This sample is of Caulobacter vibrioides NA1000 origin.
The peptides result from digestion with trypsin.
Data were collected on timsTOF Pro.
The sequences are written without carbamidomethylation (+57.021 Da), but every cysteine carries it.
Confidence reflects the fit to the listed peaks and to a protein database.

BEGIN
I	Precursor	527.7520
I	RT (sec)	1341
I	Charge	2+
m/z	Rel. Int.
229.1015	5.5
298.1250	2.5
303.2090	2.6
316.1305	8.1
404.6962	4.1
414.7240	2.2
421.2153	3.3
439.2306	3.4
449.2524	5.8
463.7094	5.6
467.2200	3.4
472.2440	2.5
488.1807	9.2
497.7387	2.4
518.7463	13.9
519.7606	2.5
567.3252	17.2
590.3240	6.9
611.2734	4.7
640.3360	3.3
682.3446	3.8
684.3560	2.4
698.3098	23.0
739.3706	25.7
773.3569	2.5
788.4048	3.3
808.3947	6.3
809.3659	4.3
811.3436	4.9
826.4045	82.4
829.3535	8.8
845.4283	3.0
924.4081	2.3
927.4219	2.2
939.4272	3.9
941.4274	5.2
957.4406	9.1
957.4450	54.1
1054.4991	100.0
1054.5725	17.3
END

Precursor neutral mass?
The value is 1053.489 Da, the product of (m/z − 1.00728) and 2.

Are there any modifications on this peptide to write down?
No, none to report.

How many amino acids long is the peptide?
Residues: 9.

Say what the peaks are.
y2 +RK = 303.2090, y4 +TY = 567.3252, y5 +D = 682.3446, y6 +G = 739.3706, y7 +S = 826.4045, y8 +M = 957.4450, b2 +PM = 229.1015, b3 +S = 316.1305, b5 +GD = 488.1807, y3-17 = 449.2524, y7-18 = 808.3947, y7-17 = 809.3659, y7-18^2 = 404.6962, y8-18 = 939.4272, b3-18 = 298.1250, precursor-18^2 = 518.7463, precursor = 1054.4991

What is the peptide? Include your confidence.
#1 PMSGDTYRK - confident, 99%

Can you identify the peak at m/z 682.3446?
It is y5 at m/z 682.3446: the last 5 residues (DTYRK), charge 1+.

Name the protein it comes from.
30S ribosomal protein S1 (CCNA_03702, A0A0H3CCW5), residues 450 to 458.

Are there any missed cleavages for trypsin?
1, namely after R8.

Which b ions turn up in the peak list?
b2, b3 and b5.